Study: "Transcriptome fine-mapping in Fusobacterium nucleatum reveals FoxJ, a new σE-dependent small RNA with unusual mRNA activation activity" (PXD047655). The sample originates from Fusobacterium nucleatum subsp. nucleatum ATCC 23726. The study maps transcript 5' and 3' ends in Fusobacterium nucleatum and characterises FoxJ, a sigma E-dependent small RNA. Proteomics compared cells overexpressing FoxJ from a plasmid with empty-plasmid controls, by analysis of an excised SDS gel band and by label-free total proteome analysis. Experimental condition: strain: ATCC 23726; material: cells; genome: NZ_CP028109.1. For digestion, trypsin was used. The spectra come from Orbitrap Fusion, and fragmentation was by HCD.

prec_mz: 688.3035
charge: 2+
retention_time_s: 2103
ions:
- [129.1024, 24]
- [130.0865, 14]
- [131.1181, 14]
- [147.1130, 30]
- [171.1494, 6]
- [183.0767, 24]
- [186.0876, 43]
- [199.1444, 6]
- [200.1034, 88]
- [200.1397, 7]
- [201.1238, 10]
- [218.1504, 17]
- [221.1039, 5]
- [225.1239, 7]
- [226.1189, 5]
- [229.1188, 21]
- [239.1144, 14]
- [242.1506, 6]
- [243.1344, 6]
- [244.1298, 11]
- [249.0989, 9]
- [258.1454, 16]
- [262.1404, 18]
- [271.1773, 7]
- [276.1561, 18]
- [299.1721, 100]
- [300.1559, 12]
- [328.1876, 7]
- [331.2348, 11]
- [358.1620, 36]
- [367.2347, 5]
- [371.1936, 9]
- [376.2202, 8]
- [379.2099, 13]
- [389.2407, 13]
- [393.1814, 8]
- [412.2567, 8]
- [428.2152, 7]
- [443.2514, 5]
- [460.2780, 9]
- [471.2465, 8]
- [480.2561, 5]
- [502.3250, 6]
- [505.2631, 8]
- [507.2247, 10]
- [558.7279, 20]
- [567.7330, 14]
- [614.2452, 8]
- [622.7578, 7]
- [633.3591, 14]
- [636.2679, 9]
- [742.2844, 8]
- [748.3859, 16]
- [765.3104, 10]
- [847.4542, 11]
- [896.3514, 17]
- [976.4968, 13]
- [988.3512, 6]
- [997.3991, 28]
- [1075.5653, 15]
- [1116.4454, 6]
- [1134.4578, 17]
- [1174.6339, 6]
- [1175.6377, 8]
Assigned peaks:
147.1130  y1 +K
262.1404  y2 +D
393.1814  y3 +M
507.2247  y4 +N
636.2679  y5 +E
765.3104  y6 +E
896.3514  y7 +M
997.3991  y8 +T
1134.4578  y9 +H
567.7330  y9^2
242.1506  b2 +IQ
379.2099  b3 +H
480.2561  b4 +T
129.1024  y1-H2O
130.0865  y1-NH3
244.1298  y2-H2O
1116.4454  y9-H2O
558.7279  y9-H2O^2
622.7578  y10-H2O^2
225.1239  b2-NH3
Possible identities:
#1 IQHTMEENMDK | high
Formula: C55H90N16O21S2; Calculated mass: 1374.5908 Da; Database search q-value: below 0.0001; Species: Fusobacterium nucleatum; Neutral mass: 1374.592 Da